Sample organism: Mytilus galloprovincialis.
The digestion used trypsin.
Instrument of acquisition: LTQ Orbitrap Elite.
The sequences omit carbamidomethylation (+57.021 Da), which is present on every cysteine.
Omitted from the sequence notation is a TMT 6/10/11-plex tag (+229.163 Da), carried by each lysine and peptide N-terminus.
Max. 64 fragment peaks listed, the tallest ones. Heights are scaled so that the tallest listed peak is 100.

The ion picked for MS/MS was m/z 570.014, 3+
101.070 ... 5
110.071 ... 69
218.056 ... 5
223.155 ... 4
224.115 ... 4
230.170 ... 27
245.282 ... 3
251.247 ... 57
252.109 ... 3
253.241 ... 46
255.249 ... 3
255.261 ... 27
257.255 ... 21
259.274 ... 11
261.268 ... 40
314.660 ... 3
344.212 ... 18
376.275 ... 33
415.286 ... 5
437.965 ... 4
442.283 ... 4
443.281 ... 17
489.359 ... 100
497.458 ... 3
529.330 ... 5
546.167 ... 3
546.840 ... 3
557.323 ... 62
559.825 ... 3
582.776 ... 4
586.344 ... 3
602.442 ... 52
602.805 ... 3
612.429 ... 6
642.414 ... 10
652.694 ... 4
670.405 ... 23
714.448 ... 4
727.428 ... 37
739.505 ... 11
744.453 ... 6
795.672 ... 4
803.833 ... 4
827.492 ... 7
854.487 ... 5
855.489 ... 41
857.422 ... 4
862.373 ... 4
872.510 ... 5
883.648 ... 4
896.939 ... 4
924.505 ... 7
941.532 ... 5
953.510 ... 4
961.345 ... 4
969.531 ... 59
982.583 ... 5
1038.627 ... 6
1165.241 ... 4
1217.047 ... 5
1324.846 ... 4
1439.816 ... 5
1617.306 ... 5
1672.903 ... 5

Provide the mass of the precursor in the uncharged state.
The value is 1707.020 Da, the product of (m/z − 1.00728) and 3.

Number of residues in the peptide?
11 residues.

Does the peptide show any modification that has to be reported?
None to report.

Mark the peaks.
101.070 = immonium Q | 110.071 = immonium H | 224.115 = internal-NH-CO | 230.170 = intact tag | 252.109 = internal-NH | 344.212 = b1 | 376.275 = y1 | 415.286 = a2 | 443.281 = b2 | 489.359 = y2 | 529.330 = a3 | 557.323 = b3 | 602.442 = y3 | 642.414 = a4 | 670.405 = b4 | 727.428 = b5 | 739.505 = y4 | 827.492 = a6 | 855.489 = b6 | 941.532 = a7 | 969.531 = b7 | 1038.627 = y7

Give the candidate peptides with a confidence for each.
NVNLGQNHILK (99%)

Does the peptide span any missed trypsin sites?
None.

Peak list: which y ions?
y1, y2, y3, y4 and y7.

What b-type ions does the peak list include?
b1, b2, b3, b4, b5, b6 and b7.